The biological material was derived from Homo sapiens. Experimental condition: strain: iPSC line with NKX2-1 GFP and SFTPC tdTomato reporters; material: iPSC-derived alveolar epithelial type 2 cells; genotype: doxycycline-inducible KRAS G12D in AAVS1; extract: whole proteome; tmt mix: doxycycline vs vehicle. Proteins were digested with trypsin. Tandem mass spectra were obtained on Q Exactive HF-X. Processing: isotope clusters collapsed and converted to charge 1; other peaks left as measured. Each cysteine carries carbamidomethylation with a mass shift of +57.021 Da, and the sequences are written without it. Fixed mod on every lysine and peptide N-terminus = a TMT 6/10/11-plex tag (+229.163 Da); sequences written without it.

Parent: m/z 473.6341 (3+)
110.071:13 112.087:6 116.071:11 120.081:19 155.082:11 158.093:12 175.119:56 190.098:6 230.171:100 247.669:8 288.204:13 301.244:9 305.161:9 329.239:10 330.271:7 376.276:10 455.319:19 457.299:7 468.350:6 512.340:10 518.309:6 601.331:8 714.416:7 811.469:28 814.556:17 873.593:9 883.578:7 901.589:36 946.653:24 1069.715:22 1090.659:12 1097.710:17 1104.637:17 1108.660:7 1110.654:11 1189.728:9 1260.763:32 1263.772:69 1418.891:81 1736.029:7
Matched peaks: 175.119 [y1] | 518.309 [y4] | 1090.659 [y7] | 329.239 [b1] | 457.299 [b2] | 814.556 [b3] | 901.589 [b4] | 1097.710 [b6] | 158.093 [y1-NH3] | 305.161 [y2-NH3] | 883.578 [b4-H2O] | 301.244 [a1] | 873.593 [a4] | 1069.715 [a6] | 1418.891 [parent] | 112.087 [immonium R-NH3] | 120.081 [immonium F] | 230.171 [cleaved tag]
Match: VQKSPVFR (almost certain, 99%)
Molecular formula: C60[13C]8H113N15[15N]2O15
Theoretical neutral mass: 1417.8811 Da
Precursor error: -0.5 ppm
Intensity explained: 57%
Cleavages seen: 6 of 7
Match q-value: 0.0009
Measured neutral mass: 1417.880 Da